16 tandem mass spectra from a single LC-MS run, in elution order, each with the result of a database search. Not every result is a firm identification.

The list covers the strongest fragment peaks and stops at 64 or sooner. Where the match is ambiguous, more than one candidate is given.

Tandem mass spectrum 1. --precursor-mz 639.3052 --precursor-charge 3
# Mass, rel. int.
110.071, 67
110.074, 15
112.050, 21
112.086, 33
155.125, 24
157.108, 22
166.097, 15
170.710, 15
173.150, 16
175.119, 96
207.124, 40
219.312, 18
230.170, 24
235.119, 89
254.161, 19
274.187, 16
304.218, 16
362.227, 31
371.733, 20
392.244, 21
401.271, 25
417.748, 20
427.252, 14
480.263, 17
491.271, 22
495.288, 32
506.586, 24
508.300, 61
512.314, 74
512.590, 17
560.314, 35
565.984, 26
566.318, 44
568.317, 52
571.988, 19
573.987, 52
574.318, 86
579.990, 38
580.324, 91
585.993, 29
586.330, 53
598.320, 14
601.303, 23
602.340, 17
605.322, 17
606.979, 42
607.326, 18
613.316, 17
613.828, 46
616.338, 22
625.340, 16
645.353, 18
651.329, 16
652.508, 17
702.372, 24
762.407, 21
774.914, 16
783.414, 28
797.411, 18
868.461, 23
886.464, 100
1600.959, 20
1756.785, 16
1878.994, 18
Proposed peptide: (+229.16)-GRS(+79.97)PRS(+79.97)PSGHPHVR
Estimated confidence: 85%
Not ruled out: (+229.16)-GRSPRS(+79.97)PS(+79.97)GHPHVR 10%
These differ only in where the modification sits.
Precursor error: +0.4 ppm
Bond coverage: 6 of 13
Ion assignments for the first candidate: 175.119 y1 +R, 274.187 y2 +V, 508.300 y4 +PH, 645.353 y5 +H, 702.372 y6 +G, 886.464 y8 +PS, 157.108 y1-18, 491.271 y4-17, 868.461 y8-18, 512.314 b3-98, 110.071 Imm-H, 112.086 Imm-R-17, 230.170 tag ion

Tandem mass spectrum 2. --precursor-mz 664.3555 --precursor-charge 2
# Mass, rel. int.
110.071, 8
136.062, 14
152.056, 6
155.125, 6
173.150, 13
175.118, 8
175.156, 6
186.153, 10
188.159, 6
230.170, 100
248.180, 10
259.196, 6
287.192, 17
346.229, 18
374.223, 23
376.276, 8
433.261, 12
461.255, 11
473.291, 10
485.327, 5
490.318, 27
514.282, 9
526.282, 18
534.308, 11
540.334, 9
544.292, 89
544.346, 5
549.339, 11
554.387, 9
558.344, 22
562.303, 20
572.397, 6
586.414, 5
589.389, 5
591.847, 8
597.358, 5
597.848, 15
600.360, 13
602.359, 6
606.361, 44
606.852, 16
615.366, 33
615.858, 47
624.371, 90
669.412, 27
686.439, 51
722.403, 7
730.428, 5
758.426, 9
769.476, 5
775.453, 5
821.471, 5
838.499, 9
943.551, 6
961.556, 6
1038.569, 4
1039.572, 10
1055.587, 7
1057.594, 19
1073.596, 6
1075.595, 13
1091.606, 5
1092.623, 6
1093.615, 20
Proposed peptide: (+229.16)-GSST(+79.97)PVK(+229.16)N
Estimated confidence: 98%
Not ruled out: none found
Precursor error: +1.1 ppm
Bond coverage: 6 of 7
Ion assignments: 490.318 y2 +K(+229.16)N, 589.389 y3 +V, 686.439 y4 +P, 287.192 b1 +(+229.16)-G, 374.223 b2 +S, 461.255 b3 +S, 473.291 y2-17, 669.412 y4-17, 769.476 y5-98, 544.292 b4-98, 549.339 b7-98(2+), 259.196 a1, 346.229 a2, 433.261 a3, 615.366 p-98(2+), 554.387 internal PVK(+229.16), 230.170 tag ion

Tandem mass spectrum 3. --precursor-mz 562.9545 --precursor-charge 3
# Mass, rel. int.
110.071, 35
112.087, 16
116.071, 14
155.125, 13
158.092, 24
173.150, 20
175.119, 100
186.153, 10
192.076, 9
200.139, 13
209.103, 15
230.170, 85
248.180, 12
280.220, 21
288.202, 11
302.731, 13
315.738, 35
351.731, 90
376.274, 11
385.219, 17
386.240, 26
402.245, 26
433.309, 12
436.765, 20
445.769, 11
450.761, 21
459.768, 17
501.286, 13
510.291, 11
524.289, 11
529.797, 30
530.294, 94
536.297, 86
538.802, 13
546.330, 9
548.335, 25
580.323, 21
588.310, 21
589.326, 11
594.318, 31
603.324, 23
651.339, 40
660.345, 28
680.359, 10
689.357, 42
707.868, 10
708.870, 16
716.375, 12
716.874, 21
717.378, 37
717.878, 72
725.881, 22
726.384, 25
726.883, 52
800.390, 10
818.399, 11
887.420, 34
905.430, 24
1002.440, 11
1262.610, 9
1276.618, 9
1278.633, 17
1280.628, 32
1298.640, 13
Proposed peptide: (+229.16)-K(+229.16)DS(+79.97)ETGENIR
Estimated confidence: 99%
Not ruled out: none found
Precursor error: +1.5 ppm
Bond coverage: 7 of 9
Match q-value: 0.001
Ion assignments: 175.119 y1 +R, 288.202 y2 +I, 402.245 y3 +N, 588.310 y5 +GE, 689.357 y6 +T, 818.399 y7 +E, 351.731 b2(2+) +(+229.16)-K(+229.16)D, 158.092 y1-17, 385.219 y3-17, 800.390 y7-18, 887.420 y8-98, 1002.440 y9-98, 386.240 b3-98(2+), 450.761 b4-98(2+), 501.286 b5-98(2+), 529.797 b6-98(2+), 594.318 b7-98(2+), 651.339 b8-98(2+), 530.294 p-98(3+), 112.087 Imm-R-17, 230.170 tag ion

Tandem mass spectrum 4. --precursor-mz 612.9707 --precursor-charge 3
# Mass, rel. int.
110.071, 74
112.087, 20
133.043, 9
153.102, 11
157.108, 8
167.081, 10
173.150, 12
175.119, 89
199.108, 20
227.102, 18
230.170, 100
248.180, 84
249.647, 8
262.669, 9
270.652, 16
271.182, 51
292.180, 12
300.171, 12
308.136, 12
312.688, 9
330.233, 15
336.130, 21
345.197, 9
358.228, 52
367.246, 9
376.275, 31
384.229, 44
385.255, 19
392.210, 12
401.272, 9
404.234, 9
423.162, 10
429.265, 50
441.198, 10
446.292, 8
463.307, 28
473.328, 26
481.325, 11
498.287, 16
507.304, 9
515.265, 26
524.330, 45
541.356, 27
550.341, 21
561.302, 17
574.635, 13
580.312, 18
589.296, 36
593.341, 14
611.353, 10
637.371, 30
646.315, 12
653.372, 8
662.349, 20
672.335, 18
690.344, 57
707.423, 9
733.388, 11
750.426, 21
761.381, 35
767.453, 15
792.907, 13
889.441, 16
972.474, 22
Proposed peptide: (+229.16)-QAC(+57.02)TAQT(+79.97)PEPLRR
Estimated confidence: 99%
Not ruled out: none found
Precursor error: -0.7 ppm
Bond coverage: 9 of 12
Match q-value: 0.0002
Ion assignments: 175.119 y1 +R, 541.356 y4 +PLR, 271.182 y4(2+), 767.453 y6 +PE, 384.229 y6(2+), 358.228 b1 +(+229.16)-Q, 429.265 b2 +A, 589.296 b3 +C(+57.02), 690.344 b4 +T, 761.381 b5 +A, 889.441 b6 +Q, 157.108 y1-18, 524.330 y4-17, 262.669 y4-17(2+), 653.372 y5-17, 750.426 y6-17, 672.335 b4-18, 972.474 b7-98, 330.233 a1, 401.272 a2, 561.302 a3, 662.349 a4, 733.388 a5, 580.312 p-98(3+), 199.108 internal PE-28, 227.102 internal PE, 367.246 internal PLR, 593.341 internal PEPLR, 112.087 Imm-R-17, 133.043 Imm-C(cam), 230.170 tag ion

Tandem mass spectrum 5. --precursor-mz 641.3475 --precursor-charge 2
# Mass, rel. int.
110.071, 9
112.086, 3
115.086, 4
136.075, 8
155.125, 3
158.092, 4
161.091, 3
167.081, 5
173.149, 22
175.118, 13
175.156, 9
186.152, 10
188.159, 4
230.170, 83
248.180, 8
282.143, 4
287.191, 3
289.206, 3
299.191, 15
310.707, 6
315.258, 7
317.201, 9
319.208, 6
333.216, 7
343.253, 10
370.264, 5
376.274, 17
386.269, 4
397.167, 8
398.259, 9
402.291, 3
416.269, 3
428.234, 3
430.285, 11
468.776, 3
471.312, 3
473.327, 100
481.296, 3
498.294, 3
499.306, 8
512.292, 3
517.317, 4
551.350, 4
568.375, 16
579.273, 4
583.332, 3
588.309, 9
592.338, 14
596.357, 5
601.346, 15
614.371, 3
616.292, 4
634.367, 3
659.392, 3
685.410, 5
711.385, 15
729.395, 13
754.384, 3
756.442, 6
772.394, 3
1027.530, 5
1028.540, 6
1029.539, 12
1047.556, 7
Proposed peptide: (+229.16)-SVT(+79.97)PDPK(+229.16)
Estimated confidence: 50%
Not ruled out: (+229.16)-S(+79.97)VTPDPK(+229.16) 50%
These differ only in where the modification sits.
Ion assignments for the first candidate: 376.274 y1 +K(+229.16), 473.327 y2 +P, 685.410 y4 +PD, 317.201 b1 +(+229.16)-S, 416.269 b2 +V, 398.259 b2-18, 499.306 b3-98, 579.273 b3-18, 596.357 b4-98, 711.385 b5-98, 289.206 a1, 230.170 tag ion

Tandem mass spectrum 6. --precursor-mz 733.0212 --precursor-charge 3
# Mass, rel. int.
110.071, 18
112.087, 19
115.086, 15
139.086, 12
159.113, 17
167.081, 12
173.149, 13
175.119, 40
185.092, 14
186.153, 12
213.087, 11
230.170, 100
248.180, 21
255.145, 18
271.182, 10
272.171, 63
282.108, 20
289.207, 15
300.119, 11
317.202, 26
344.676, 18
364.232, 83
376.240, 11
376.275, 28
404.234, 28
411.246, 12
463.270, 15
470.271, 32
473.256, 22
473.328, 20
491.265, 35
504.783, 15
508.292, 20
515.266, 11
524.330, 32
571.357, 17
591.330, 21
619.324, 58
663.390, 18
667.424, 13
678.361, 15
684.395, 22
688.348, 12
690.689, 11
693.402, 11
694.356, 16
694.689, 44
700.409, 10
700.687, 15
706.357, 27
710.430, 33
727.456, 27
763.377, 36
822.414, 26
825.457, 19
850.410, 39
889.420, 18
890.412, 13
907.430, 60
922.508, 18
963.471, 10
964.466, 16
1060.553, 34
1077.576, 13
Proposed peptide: (+229.16)-SSSQSGSGPSS(+79.97)PDSVLRPR
Estimated confidence: 90%
Not ruled out: (+229.16)-SSSQSGSGPS(+79.97)SPDSVLRPR 5%
These differ only in where the modification sits.
Precursor error: +1.9 ppm
Bond coverage: 13 of 18
Ion assignments for the first candidate: 175.119 y1 +R, 272.171 y2 +P, 271.182 y4(2+) +LR, 727.456 y6 +SV, 364.232 y6(2+), 470.271 y8(2+) +PD, 317.202 b1 +(+229.16)-S, 404.234 b2 +S, 491.265 b3 +S, 619.324 b4 +Q, 706.357 b5 +S, 763.377 b6 +G, 850.410 b7 +S, 907.430 b8 +G, 255.145 y2-17, 411.246 y3-17, 524.330 y4-17, 710.430 y6-17, 825.457 y7-17, 922.508 y8-17, 504.783 y9-98(2+), 473.256 b3-18, 688.348 b5-18, 889.420 b8-18, 289.207 a1, 376.240 a2, 463.270 a3, 591.330 a4, 678.361 a5, 822.414 a7, 167.081 internal PS-18, 185.092 internal PS, 213.087 internal PD, 282.108 internal PDS-18, 300.119 internal PDS, 112.087 Imm-R-17, 230.170 tag ion

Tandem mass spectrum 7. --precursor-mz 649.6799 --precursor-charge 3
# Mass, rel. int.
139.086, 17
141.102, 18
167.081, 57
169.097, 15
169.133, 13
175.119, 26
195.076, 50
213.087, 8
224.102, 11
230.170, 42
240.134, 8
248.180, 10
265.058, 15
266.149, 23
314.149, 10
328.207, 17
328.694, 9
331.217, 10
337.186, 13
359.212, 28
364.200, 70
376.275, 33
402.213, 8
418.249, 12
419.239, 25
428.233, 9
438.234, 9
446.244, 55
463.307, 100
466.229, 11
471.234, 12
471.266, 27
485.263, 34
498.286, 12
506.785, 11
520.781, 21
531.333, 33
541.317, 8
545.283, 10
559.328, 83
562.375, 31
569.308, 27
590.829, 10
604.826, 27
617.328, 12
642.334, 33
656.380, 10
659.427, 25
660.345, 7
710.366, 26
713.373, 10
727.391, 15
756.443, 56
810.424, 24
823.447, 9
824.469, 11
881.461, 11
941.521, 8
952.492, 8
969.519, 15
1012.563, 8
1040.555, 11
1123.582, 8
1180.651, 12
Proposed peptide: (+229.16)-ESLPPAAEPS(+79.97)PVSK(+229.16)
Estimated confidence: 99%
Not ruled out: none found
Precursor error: +0.6 ppm
Bond coverage: 9 of 13
Ion assignments: 376.275 y1 +K(+229.16), 463.307 y2 +S, 562.375 y3 +V, 659.427 y4 +P, 359.212 b1 +(+229.16)-E, 446.244 b2 +S, 559.328 b3 +L, 656.380 b4 +P, 824.469 b6 +PA, 428.233 b2-18, 541.317 b3-18, 331.217 a1, 418.249 a2, 531.333 a3, 240.134 internal PAA, 266.149 internal PPA, 337.186 internal PPAA, 466.229 internal PPAAE, 230.170 tag ion

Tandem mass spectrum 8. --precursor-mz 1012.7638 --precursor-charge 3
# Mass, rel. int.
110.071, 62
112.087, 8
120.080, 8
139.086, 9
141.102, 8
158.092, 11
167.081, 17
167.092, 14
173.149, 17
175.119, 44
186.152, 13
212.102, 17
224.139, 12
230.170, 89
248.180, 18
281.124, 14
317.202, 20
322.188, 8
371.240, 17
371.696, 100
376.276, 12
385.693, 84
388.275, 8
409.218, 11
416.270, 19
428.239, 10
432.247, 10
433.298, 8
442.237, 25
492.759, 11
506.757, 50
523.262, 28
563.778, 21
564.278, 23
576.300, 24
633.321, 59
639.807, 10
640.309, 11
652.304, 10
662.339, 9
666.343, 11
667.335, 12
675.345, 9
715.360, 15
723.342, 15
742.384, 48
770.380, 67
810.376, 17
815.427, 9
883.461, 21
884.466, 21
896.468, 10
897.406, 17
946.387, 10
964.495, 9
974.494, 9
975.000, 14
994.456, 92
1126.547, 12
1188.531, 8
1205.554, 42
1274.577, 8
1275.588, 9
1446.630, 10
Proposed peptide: (+229.16)-SVC(+57.02)GHLENTS(+79.97)VGNS(+79.97)PNPSSAENSFR
Estimated confidence: 70%
Not ruled out: (+229.16)-SVC(+57.02)GHLENT(+79.97)SVGNS(+79.97)PNPSSAENSFR 25%
These differ only in where the modification sits.
Ion assignments for the first candidate: 175.119 y1 +R, 322.188 y2 +F, 409.218 y3 +S, 523.262 y4 +N, 652.304 y5 +E, 723.342 y6 +A, 810.376 y7 +S, 897.406 y8 +S, 994.456 y9 +P, 1205.554 y11 +PN, 317.202 b1 +(+229.16)-S, 416.270 b2 +V, 576.300 b3 +C(+57.02), 633.321 b4 +G, 770.380 b5 +H, 385.693 b5(2+), 883.461 b6 +L, 442.237 b6(2+), 506.757 b7(2+) +E, 1126.547 b8 +N, 563.778 b8(2+), 158.092 y1-17, 1188.531 y11-17, 1274.577 y12-98, 388.275 a2, 742.384 a5, 212.102 internal PN, 110.071 Imm-H, 112.087 Imm-R-17, 120.080 Imm-F, 230.170 tag ion, 564.278 b8(2+) 13C, 884.466 b6 13C, 1275.588 y12-98 13C

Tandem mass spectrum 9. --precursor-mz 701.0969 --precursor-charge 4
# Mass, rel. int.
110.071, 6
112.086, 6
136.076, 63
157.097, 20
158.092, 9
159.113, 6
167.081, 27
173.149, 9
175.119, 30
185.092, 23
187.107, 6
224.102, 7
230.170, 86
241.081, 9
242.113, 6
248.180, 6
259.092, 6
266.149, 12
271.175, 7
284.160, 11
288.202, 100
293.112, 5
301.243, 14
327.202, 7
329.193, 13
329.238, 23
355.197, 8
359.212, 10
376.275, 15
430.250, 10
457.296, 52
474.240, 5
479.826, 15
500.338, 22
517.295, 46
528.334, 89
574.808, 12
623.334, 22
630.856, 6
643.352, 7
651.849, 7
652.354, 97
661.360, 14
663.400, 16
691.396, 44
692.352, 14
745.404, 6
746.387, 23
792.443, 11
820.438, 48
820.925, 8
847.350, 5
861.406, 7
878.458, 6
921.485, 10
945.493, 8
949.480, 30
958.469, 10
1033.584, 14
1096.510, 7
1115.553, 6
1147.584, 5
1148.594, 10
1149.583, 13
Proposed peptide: (+229.16)-VQAYEEPSVASS(+79.97)PNGK(+229.16)ESDLR
Estimated confidence: 45%
Not ruled out: (+229.16)-VQAYEEPS(+79.97)VASSPNGK(+229.16)ESDLR 30%; (+229.16)-VQAYEEPSVAS(+79.97)SPNGK(+229.16)ESDLR 15%
These differ only in where the modification sits.
Ion assignments for the first candidate: 175.119 y1 +R, 288.202 y2 +L, 1033.584 y7, 517.295 y7(2+), 329.238 b1 +(+229.16)-V, 457.296 b2 +Q, 528.334 b3 +A, 691.396 b4 +Y, 820.438 b5 +E, 949.480 b6 +E, 158.092 y1-17, 271.175 y2-17, 1115.553 b8-18, 301.243 a1, 500.338 a3, 663.400 a4, 792.443 a5, 921.485 a6, 157.097 internal PS-28, 159.113 internal SV-28, 167.081 internal PS-18, 185.092 internal PS, 187.107 internal SV, 241.081 internal EE-18, 259.092 internal EE, 266.149 internal PSV-18, 284.160 internal PSV, 293.112 internal YE, 355.197 internal PSVA, 112.086 Imm-R-17, 136.076 Imm-Y, 230.170 tag ion

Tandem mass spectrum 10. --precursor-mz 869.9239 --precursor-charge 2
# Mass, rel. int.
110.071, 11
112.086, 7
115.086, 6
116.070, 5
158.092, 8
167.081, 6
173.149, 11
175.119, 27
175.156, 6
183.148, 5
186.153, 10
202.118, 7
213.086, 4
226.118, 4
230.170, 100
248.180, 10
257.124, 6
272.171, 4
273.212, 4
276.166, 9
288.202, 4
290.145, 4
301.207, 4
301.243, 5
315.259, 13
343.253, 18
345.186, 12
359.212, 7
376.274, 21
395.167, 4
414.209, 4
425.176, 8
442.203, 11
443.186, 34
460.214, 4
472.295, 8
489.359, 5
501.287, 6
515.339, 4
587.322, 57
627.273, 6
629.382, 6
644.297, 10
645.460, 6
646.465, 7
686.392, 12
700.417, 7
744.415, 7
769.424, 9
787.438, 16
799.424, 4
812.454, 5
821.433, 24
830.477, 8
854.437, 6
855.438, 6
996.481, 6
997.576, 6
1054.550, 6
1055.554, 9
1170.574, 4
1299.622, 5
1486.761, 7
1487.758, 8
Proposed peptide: (+229.16)-IEDVTPIPSDS(+79.97)TR
Estimated confidence: 90%
Not ruled out: none found
Precursor error: -3.2 ppm
Bond coverage: 8 of 12
Ion assignments: 175.119 y1 +R, 276.166 y2 +T, 343.253 b1 +(+229.16)-I, 472.295 b2 +E, 587.322 b3 +D, 686.392 b4 +V, 787.438 b5 +T, 997.576 b7 +PI, 158.092 y1-17, 345.186 y3-98, 460.214 y4-98, 644.297 y6-98, 854.437 y8-98, 1054.550 y10-98, 769.424 b5-18, 315.259 a1, 112.086 Imm-R-17, 230.170 tag ion, 855.438 y8-98 13C

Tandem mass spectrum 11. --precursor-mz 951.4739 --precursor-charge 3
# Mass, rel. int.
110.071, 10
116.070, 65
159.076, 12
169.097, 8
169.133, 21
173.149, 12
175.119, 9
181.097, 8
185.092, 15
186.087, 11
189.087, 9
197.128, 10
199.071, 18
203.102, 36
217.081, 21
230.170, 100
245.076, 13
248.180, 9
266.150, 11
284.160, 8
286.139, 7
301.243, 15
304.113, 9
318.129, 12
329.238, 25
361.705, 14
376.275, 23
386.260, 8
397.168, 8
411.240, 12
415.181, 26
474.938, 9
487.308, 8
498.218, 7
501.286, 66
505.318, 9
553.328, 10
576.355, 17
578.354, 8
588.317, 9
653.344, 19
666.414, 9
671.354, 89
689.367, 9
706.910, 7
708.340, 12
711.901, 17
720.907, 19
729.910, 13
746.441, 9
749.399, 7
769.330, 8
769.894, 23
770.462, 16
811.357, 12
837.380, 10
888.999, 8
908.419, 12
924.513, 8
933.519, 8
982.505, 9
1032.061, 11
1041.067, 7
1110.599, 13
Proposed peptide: (+229.16)-VGDST(+79.97)PVSEK(+229.16)PVSAAVDANASESP
Estimated confidence: 80%
Not ruled out: (+229.16)-VGDSTPVS(+79.97)EK(+229.16)PVSAAVDANASESP 10%
These differ only in where the modification sits.
Ion assignments for the first candidate: 116.070 y1 +P, 203.102 y2 +S, 329.238 b1 +(+229.16)-V, 386.260 b2 +G, 501.286 b3 +D, 588.317 b4 +S, 769.330 b5 +T(+79.97), 769.894 b10(2+), 982.505 b15(2+), 185.092 y2-18, 671.354 b5-98, 720.907 b10-98(2+), 933.519 b15-98(2+), 301.243 a1, 266.150 internal PVS-18, 284.160 internal PVS, 286.139 internal AVD, 304.113 internal SES, 770.462 internal PVSEK(+229.16), 230.170 tag ion

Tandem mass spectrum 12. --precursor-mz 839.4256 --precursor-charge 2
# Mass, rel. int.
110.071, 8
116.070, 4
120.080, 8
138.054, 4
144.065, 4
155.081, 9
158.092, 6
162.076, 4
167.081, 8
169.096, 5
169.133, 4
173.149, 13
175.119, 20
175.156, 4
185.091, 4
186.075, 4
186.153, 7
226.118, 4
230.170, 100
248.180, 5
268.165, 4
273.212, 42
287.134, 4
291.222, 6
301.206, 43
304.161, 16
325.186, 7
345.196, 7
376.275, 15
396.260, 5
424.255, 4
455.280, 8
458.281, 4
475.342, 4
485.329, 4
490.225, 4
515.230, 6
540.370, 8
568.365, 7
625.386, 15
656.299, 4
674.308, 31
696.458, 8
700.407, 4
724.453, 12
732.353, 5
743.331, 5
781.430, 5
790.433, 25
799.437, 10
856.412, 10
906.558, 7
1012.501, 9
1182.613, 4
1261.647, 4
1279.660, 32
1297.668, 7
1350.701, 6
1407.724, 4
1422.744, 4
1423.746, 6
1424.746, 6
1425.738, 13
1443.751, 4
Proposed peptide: (+229.16)-APGLGVLS(+79.97)PSGEER
Estimated confidence: 99%
Not ruled out: none found
Precursor error: +1.7 ppm
Bond coverage: 9 of 13
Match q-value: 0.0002
Ion assignments: 175.119 y1 +R, 304.161 y2 +E, 490.225 y4 +GE, 674.308 y6 +PS, 301.206 b1 +(+229.16)-A, 455.280 b3 +PG, 568.365 b4 +L, 625.386 b5 +G, 724.453 b6 +V, 158.092 y1-17, 287.134 y2-17, 656.299 y6-18, 743.331 y7-98, 856.412 y8-98, 1012.501 y10-98, 1182.613 y12-98, 1279.660 y13-98, 906.558 b8-98, 273.212 a1, 540.370 a4, 696.458 a6, 790.433 p-98(2+), 155.081 internal PG, 167.081 internal PS-18, 185.091 internal PS, 268.165 internal PGL, 325.186 internal PGLG, 424.255 internal PGLGV, 230.170 tag ion

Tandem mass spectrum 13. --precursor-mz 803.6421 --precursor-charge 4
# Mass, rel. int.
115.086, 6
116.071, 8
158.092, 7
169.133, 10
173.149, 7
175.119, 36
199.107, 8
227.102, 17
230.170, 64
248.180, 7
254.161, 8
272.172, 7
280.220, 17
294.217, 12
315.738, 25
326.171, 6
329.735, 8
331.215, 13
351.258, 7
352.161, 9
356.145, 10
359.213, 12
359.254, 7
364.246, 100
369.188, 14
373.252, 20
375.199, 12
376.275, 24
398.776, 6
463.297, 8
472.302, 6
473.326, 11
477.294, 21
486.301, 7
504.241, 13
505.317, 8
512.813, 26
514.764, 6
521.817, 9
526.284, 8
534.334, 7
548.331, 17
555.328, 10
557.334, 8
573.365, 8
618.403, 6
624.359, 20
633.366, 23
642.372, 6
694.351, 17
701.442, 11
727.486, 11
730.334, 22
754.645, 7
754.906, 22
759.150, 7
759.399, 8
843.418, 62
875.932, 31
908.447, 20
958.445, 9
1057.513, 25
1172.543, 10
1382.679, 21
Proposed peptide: (+229.16)-K(+229.16)AS(+79.97)PEAAST(+79.97)PRDPIDVDLPEEAER
Estimated confidence: 80%
Not ruled out: (+229.16)-K(+229.16)AS(+79.97)PEAAS(+79.97)TPRDPIDVDLPEEAER 15%
These differ only in where the modification sits.
Ion assignments for the first candidate: 175.119 y1 +R, 375.199 y3 +AE, 504.241 y4 +E, 730.334 y6 +PE, 843.418 y7 +L, 958.445 y8 +D, 1057.513 y9 +V, 1172.543 y10 +D, 1382.679 y12 +PI, 875.932 y15(2+) +PRD, 294.217 b1(2+) +(+229.16)-K(+229.16), 329.735 b2(2+) +A, 526.284 b5(2+) +S(+79.97)PE, 158.092 y1-17, 727.486 b3-98, 364.246 b3-98(2+), 477.294 b5-98(2+), 512.813 b6-98(2+), 548.331 b7-98(2+), 199.107 internal PE-28, 227.102 internal PE, 254.161 internal PR, 326.171 internal DPI, 356.145 internal PEE, 369.188 internal PRD, 694.351 internal PRDPID, 230.170 tag ion

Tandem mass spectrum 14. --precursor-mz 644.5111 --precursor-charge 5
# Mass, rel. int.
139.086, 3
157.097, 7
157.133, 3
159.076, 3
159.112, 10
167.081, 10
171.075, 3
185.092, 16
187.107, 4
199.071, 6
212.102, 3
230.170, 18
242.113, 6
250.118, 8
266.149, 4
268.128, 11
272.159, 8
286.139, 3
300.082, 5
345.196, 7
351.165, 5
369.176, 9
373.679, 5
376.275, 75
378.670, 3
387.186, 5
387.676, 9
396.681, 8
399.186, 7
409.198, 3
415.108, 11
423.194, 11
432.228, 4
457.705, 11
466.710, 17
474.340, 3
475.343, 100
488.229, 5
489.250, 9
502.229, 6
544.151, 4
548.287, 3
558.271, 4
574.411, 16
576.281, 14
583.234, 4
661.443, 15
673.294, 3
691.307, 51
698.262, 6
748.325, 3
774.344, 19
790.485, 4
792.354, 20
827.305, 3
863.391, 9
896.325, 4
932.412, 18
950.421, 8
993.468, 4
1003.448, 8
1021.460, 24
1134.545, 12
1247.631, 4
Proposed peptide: (+229.16)-DSGSDTASAIIPSTT(+79.97)PSVDSDDESVVK(+229.16)
Estimated confidence: 45%
Not ruled out: (+229.16)-DSGSDTASAIIPS(+79.97)TTPSVDSDDESVVK(+229.16) 15%; (+229.16)-DSGSDTASAIIPSTTPSVDS(+79.97)DDESVVK(+229.16) 15%; (+229.16)-DSGSDTASAIIPSTTPS(+79.97)VDSDDESVVK(+229.16) 15%
These differ only in where the modification sits.
Ion assignments for the first candidate: 376.275 y1 +K(+229.16), 475.343 y2 +V, 574.411 y3 +V, 661.443 y4 +S, 790.485 y5 +E, 345.196 b1 +(+229.16)-D, 432.228 b2 +S, 489.250 b3 +G, 576.281 b4 +S, 691.307 b5 +D, 792.354 b6 +T, 863.391 b7 +A, 950.421 b8 +S, 1021.460 b9 +A, 1134.545 b10 +I, 1247.631 b11 +I, 558.271 b4-18, 673.294 b5-18, 774.344 b6-18, 932.412 b8-18, 1003.448 b9-18, 548.287 a4, 993.468 a9, 157.097 internal PS-28, 159.076 internal AS, 159.112 internal SV-28, 167.081 internal PS-18, 185.092 internal PS, 187.107 internal SV, 268.128 internal PST-18, 272.159 internal SAI, 286.139 internal PST, 399.186 internal PSVD, 230.170 tag ion

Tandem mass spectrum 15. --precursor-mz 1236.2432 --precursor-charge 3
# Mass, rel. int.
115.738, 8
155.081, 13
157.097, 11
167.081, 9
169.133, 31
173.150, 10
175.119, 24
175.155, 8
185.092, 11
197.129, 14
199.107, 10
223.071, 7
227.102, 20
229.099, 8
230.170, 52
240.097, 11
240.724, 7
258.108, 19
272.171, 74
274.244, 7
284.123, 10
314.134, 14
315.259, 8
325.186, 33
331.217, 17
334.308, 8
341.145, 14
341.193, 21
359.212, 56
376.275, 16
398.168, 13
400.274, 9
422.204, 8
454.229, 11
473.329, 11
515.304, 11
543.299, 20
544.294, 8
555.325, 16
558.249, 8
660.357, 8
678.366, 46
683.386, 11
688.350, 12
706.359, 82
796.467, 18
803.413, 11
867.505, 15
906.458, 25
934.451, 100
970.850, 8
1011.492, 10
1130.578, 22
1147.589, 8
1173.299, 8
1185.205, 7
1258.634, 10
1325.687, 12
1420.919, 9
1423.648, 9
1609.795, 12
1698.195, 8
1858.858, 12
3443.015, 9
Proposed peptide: (+229.16)-EPSYPMPVQETQAPESPGENSEQALQTLS(+79.97)PR
Estimated confidence: 98%
Not ruled out: none found
Precursor error: +0.1 ppm
Bond coverage: 10 of 30
Ion assignments: 175.119 y1 +R, 272.171 y2 +P, 1423.648 y12, 359.212 b1 +(+229.16)-E, 543.299 b3 +PS, 706.359 b4 +Y, 803.413 b5 +P, 934.451 b6 +M, 1130.578 b8 +PV, 1258.634 b9 +Q, 341.193 y3-98, 555.325 y5-98, 683.386 y6-98, 796.467 y7-98, 867.505 y8-98, 1325.687 y12-98, 688.350 b4-18, 331.217 a1, 515.304 a3, 678.366 a4, 906.458 a6, 155.081 internal PG, 157.097 internal PS-28, 167.081 internal PS-18, 169.133 internal PV-28, 185.092 internal PS, 197.129 internal PV, 199.107 internal PE-28, 227.102 internal PE, 229.099 internal PM, 240.097 internal QE-18, 258.108 internal QE, 284.123 internal PGE, 314.134 internal PES, 325.186 internal PVQ, 398.168 internal PGEN, 454.229 internal PVQE, 230.170 tag ion

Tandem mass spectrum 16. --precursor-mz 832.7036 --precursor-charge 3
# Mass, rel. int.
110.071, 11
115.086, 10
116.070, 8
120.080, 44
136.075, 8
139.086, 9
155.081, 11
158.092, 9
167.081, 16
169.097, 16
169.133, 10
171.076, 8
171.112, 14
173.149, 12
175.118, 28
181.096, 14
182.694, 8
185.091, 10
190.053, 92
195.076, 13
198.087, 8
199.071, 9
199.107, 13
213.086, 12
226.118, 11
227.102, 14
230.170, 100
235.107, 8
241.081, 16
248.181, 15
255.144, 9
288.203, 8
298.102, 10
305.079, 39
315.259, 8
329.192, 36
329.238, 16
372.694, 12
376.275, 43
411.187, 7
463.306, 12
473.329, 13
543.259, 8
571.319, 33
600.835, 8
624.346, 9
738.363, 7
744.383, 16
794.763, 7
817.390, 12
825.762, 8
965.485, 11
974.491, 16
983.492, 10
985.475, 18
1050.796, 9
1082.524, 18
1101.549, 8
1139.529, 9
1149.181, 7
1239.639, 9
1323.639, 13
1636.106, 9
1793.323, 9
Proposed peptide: (+42.01)-M(+15.99)DFPTISRS(+79.97)PSGPPAMDLEGPR
Estimated confidence: 65%
Not ruled out: (+42.01)-M(+15.99)DFPTIS(+79.97)RSPSGPPAMDLEGPR 15%; (+42.01)-M(+15.99)DFPT(+79.97)ISRSPSGPPAMDLEGPR 10%; other 10%
These differ only in where the modification sits.
Ion assignments for the first candidate: 175.118 y1 +R, 329.192 y3 +GP, 571.319 y5 +LE, 817.390 y7 +MD, 985.475 y9 +PA, 1082.524 y10 +P, 1323.639 y13 +PSG, 190.053 b1 +(+42.01)-M(+15.99), 305.079 b2 +D, 158.092 y1-17, 255.144 y2-17, 241.081 b2-64, 120.080 Imm-F

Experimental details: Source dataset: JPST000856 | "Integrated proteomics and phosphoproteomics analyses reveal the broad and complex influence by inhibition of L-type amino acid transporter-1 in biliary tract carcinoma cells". Sample: Homo sapiens. Sample conditions: strain: HuCCT1; material: biliary tract cancer cells; extract: IMAC phosphopeptide enrichment. Digestion was done with trypsin. Data were collected on Q Exactive.